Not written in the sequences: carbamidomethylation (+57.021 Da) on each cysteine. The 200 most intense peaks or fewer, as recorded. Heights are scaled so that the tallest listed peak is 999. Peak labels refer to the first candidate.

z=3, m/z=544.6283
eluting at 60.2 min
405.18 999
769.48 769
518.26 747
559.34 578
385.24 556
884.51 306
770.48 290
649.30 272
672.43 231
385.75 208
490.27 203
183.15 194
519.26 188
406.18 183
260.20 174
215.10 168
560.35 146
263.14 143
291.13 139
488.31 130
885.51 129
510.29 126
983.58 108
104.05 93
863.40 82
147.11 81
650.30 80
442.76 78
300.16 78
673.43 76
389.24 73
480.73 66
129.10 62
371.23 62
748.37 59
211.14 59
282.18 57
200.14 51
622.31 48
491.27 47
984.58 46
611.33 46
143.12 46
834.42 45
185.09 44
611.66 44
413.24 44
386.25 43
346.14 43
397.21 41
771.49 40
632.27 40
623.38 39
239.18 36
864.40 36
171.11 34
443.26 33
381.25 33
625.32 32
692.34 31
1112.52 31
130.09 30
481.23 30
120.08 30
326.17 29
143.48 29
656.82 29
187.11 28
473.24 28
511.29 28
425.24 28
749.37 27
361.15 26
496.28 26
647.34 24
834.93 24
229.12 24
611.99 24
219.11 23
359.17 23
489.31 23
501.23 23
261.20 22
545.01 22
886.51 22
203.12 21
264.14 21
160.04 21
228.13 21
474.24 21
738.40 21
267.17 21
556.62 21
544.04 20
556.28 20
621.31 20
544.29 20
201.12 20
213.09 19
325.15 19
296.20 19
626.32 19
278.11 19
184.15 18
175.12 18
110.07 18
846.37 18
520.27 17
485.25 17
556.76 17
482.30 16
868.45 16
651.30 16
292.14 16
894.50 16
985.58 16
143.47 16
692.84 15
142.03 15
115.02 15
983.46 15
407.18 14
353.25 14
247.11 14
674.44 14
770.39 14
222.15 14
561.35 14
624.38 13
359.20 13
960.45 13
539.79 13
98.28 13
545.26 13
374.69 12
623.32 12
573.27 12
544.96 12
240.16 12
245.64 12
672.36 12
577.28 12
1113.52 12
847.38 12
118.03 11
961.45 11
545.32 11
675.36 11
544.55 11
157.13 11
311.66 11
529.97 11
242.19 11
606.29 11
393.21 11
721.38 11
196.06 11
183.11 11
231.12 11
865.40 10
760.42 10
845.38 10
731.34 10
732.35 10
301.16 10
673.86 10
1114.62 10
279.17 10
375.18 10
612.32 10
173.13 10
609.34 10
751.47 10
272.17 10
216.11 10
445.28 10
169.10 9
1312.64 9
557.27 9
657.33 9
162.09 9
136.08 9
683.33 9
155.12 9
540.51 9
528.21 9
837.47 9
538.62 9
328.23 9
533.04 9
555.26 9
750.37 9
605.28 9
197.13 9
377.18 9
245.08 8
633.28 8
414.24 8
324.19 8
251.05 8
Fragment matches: 147.11 [y1], 260.20 [y2], 389.24 [y3], 488.31 [y4], 559.34 [y5], 672.43 [y6], 769.48 [y7], 385.24 [y7(2+)], 884.51 [y8], 442.76 [y8(2+)], 983.58 [y9], 1114.62 [y10], 291.13 [b2], 405.18 [b3], 518.26 [b4], 649.30 [b5], 748.37 [b6], 863.40 [b7], 960.45 [b8], 129.10 [y1-H2O], 130.09 [y1-NH3], 242.19 [y2-H2O], 371.23 [y3-H2O], 751.47 [y7-H2O], 501.23 [b4-NH3], 632.27 [b5-NH3], 731.34 [b6-NH3], 845.38 [b7-H2O], 846.37 [b7-NH3], 263.14 [a2], 377.18 [a3], 490.27 [a4], 621.31 [a5], 538.62 [parent-H2O(3+)], 143.12 [internal-AV-CO], 171.11 [internal-AV], 183.15 [internal-PI-CO], 185.09 [internal-DP-CO], 187.11 [internal-VD-CO], 200.14 [internal-NI-CO], 201.12 [internal-VE-CO], 203.12 [internal-MV-CO], 211.14 [internal-PI], 213.09 [internal-DP], 215.10 [internal-VD], 228.13 [internal-NI], 229.12 [internal-VE], 231.12 [internal-MV], 278.11 [internal-YN], 282.18 [internal-PIA], 300.16 [internal-AVE], 326.17 [internal-DPI], 346.14 [internal-MVD], 359.17 [internal-NIM], 381.25 [internal-PIAV], 397.21 [internal-DPIA], 413.24 [internal-IAVE], 425.24 [internal-VDPI], 510.29 [internal-PIAVE], 623.38 [internal-PIAVEI], 104.05 [imm M], 136.08 [imm Y], 184.15 [internal-PI-CO isotope], 216.11 [internal-VD isotope], 261.20 [y2 isotope], 264.14 [a2 isotope], 292.14 [b2 isotope], 301.16 [internal-AVE isotope], 385.75 [y7(2+) isotope], 386.25 [y7(2+) 2nd isotope], 406.18 [b3 isotope], 407.18 [b3 2nd isotope], 414.24 [internal-IAVE isotope], 443.26 [y8(2+) isotope], 489.31 [y4 isotope], 491.27 [a4 isotope], 511.29 [internal-PIAVE isotope], 519.26 [b4 isotope], 520.27 [b4 2nd isotope], 560.35 [y5 isotope], 561.35 [y5 2nd isotope], 624.38 [internal-PIAVEI isotope], 633.28 [b5-NH3 isotope], 650.30 [b5 isotope], 651.30 [b5 2nd isotope], 673.43 [y6 isotope], 674.44 [y6 2nd isotope], 749.37 [b6 isotope], 750.37 [b6 2nd isotope], 770.48 [y7 isotope], 771.49 [y7 2nd isotope], 847.38 [b7-NH3 isotope], 864.40 [b7 isotope], 865.40 [b7 2nd isotope], 885.51 [y8 isotope], 886.51 [y8 2nd isotope], 961.45 [b8 isotope], 984.58 [y9 isotope], 985.58 [y9 2nd isotope]
Suggested sequence: [Delta:H(2)C(2)]-TYNIMVDPIAVEIK, strong, 85%
Modifications: an acetaldehyde adduct on the N-terminus | Precursor error: -0.6 ppm | Share of listed intensity explained: 85% | Cleavages seen: 12 of 13 | From protein: Chromosome condensation protein dpy-27 (dpy-27, P48996) | Organism: Caenorhabditis elegans | Observed mass: 1630.863 Da

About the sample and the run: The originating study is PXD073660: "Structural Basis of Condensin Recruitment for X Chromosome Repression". The sample was obtained from Caenorhabditis elegans. Recorded for this sample: treatment: BS3 cross-linking; dose: 0.5 mM BS3; extract: in-gel trypsin digest of cross-linked bands. The protease used was trypsin. Acquisition was done on Orbitrap Ascend.